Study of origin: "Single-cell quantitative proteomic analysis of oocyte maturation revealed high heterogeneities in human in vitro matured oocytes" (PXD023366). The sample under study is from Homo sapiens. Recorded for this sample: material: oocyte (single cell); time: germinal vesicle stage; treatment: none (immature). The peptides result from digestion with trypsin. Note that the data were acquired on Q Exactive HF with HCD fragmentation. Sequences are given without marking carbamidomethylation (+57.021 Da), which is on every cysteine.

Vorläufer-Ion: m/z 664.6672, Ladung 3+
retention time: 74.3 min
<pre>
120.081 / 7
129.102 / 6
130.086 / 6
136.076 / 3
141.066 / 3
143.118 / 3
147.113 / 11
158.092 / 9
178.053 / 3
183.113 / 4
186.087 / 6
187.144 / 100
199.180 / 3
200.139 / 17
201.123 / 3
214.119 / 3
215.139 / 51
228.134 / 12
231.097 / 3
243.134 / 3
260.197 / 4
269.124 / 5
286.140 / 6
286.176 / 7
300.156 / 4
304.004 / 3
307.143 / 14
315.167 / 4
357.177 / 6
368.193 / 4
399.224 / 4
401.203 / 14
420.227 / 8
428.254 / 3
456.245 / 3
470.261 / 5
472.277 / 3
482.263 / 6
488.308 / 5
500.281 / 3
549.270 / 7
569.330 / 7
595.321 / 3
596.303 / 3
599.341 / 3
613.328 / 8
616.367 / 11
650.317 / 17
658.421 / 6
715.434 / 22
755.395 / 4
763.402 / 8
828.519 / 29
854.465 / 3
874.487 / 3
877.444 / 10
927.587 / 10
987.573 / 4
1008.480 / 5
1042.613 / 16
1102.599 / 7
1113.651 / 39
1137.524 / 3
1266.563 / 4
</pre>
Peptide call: NATVNILEEMNLTELCK - confident
PTMs: only the fixed ones; Calculated monoisotopic mass: 1990.9704 Da; Precursor mass error: +4.7 ppm; Matched intensity: 24%; Protein match: NACHT, LRR and PYD domains-containing protein 7 (NLRP7, Q8WX94); Position in protein: 69-85; Precursor neutral mass: 1990.980 Da
Peak identities:
- 129.102: y1-H2O
- 130.086: y1-NH3
- 147.113: y1
- 158.092: a2
- 186.087: b2
- 269.124: b3-H2O
- 307.143: y2
- 315.167: internal-TVN
- 368.193: b4-H2O
- 420.227: y3
- 470.261: internal-NILE
- 549.270: y4
- 595.321: b6-H2O
- 596.303: b6-NH3
- 613.328: b6
- 650.317: y5
- 763.402: y6
- 877.444: y7
- 1008.480: y8
- 1137.524: y9
- 1266.563: y10
Further peaks fit a co-eluting peptide: NLDLDSIIAEVK, charge 2, m/z 665.37; its peaks: b2 228.134, b4 456.245, y8 874.487, y9 987.573, y10 1102.599